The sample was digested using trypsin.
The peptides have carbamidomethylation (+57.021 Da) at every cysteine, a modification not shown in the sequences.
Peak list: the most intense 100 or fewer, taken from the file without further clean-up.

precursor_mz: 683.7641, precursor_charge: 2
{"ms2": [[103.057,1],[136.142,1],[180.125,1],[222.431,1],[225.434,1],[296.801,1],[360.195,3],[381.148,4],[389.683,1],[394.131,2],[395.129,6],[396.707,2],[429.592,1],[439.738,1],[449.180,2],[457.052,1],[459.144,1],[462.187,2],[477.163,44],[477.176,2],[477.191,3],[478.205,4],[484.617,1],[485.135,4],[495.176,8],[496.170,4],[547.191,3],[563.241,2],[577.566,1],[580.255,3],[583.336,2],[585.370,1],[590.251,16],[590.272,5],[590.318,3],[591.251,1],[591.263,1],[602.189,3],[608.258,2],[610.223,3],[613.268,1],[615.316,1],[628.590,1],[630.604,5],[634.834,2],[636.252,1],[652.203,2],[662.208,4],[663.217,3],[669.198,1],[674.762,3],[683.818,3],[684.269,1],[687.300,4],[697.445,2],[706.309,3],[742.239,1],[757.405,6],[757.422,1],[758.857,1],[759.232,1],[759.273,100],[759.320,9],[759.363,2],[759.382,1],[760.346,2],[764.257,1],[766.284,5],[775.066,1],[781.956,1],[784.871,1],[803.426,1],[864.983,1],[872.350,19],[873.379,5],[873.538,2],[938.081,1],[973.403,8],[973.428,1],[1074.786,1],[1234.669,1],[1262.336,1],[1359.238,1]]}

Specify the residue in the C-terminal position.
Arginine [R].

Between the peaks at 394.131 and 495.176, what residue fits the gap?
Taking the difference yields 101.045, in agreement with threonine (T), residue mass 101.048.

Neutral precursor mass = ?
Subtract 1.00728 from the m/z and multiply the result by 2: 1365.514 Da.

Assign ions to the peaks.
547.191 y3 +EY(+79.97)R | 662.208 y4 +D | 759.273 y5 +P | 872.350 y6 +I | 973.403 y7 +T | 394.131 b3 +DDY | 495.176 b4 +T | 608.258 b5 +I | 742.239 y5-NH3 | 478.205 y7-H2O++ | 477.163 b4-H2O | 590.251 b5-H2O | 687.300 b6-H2O | 674.762 precursor-H2O++ | 591.251 b5-H2O iso1 | 663.217 y4 iso1

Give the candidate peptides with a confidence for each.
1. DDYTIPDEY(+79.97)R [99%]